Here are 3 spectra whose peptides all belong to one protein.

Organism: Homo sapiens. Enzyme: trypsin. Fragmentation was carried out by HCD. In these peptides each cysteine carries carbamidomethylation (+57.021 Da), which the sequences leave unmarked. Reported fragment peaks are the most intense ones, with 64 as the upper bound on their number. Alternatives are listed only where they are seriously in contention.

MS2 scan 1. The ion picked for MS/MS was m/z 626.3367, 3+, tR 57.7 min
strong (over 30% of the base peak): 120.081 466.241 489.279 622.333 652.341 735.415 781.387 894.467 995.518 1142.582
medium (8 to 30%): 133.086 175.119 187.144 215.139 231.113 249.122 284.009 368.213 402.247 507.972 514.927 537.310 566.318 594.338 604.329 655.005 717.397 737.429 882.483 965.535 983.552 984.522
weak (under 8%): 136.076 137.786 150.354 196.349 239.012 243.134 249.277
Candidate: HGLSAVGIFTLEYSVQR
Estimated confidence: secure
Fragment annotation: {"120.081": "Imm-F", "136.076": "Imm-Y", "175.119": "y1", "187.144": "TL-CO internal", "215.139": "TL internal", "231.113": "FT-H2O internal", "243.134": "LE internal", "249.122": "FT internal", "368.213": "b8++", "402.247": "y3", "466.241": "b5", "489.279": "y4", "594.338": "a7", "604.329": "b7-H2O", "622.333": "b7", "652.341": "y5", "717.397": "b8-H2O", "735.415": "b8", "781.387": "y6", "882.483": "b9", "894.467": "y7", "995.518": "y8", "1142.582": "y9"}

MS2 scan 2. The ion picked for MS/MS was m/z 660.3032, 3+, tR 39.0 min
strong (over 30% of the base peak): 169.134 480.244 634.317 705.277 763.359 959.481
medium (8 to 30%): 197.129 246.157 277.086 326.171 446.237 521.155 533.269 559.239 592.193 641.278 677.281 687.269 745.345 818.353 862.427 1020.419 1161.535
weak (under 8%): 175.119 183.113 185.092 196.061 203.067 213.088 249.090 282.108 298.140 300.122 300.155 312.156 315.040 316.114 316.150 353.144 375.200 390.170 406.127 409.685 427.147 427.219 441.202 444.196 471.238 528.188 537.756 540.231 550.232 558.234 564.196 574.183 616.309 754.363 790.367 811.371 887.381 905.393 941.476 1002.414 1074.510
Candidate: M(ox)EEDALLSDPVETSAEAR
Estimated confidence: secure
Fragment annotation: {"169.134": "PV-CO internal", "175.119": "y1", "197.129": "PV internal", "203.067": "SD internal", "213.088": "b2-CH4SO", "246.157": "y2", "249.090": "a2", "277.086": "b2", "282.108": "SDP-H2O internal", "298.140": "LSD-H2O internal", "300.122": "SDP internal", "300.155": "DAL internal", "312.156": "DPV internal", "316.114": "EDA internal", "316.150": "LSD internal", "326.171": "PVE internal", "375.200": "y3", "406.127": "b3", "427.219": "PVET internal", "441.202": "DPVE internal", "446.237": "y4", "471.238": "y9-H2O++", "480.244": "y9++", "521.155": "b4", "533.269": "y5", "537.756": "y10++", "564.196": "a5", "574.183": "b5-H2O", "592.193": "b5", "616.309": "y6-H2O", "634.317": "y6", "641.278": "b6-CH4SO", "677.281": "a6", "687.269": "b6-H2O", "705.277": "b6", "745.345": "y7-H2O", "754.363": "b7-CH4SO", "763.359": "y7", "862.427": "y8", "887.381": "b8-H2O", "905.393": "b8", "941.476": "y9-H2O", "959.481": "y9", "1002.414": "b9-H2O", "1020.419": "b9", "1074.510": "y10", "1161.535": "y11"}

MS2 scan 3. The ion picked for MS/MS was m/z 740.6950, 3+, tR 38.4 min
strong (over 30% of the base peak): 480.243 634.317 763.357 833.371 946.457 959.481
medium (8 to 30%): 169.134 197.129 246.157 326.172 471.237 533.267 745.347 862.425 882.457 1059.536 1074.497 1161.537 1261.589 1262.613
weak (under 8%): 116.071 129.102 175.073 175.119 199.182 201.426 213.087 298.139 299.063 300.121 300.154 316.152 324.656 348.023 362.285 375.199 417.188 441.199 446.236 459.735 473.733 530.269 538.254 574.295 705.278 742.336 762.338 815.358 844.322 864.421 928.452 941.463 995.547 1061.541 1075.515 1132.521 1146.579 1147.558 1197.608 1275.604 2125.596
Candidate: IKM(ox)EEDALLSDPVETSAEAR
Estimated confidence: secure
Fragment annotation: {"169.134": "PV-CO internal", "175.119": "y1", "197.129": "PV internal", "213.087": "DP internal", "246.157": "y2", "298.139": "LSD-H2O internal", "300.121": "SDP internal", "300.154": "DAL internal", "316.152": "LSD internal", "326.172": "PVE internal", "375.199": "y3", "417.188": "b7++", "441.199": "DPVE internal", "446.236": "y4", "471.237": "y9-H2O++", "473.733": "b8++", "480.243": "y9++", "530.269": "b9++", "533.267": "y5", "634.317": "y6", "745.347": "y7-H2O", "762.338": "b6", "763.357": "y7", "815.358": "b7-H2O", "833.371": "b7", "862.425": "y8", "882.457": "b8-CH4SO", "928.452": "b8-H2O", "941.463": "y9-H2O", "946.457": "b8", "959.481": "y9", "995.547": "b9-CH4SO", "1059.536": "b9", "1074.497": "y10", "1146.579": "b10", "1161.537": "y11", "1197.608": "b11-CH4SO", "1261.589": "b11"}

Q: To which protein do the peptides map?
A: Rho GTPase-activating protein 36 (ARHGAP36, Q6ZRI8).

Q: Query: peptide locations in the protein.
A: HGLSAVGIFTLEYSVQR (249-265), IKMEEDALLSDPVETSAEAR (464-483), MEEDALLSDPVETSAEAR (466-483).

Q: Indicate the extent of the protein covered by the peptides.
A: 7% (37 of 547 residues).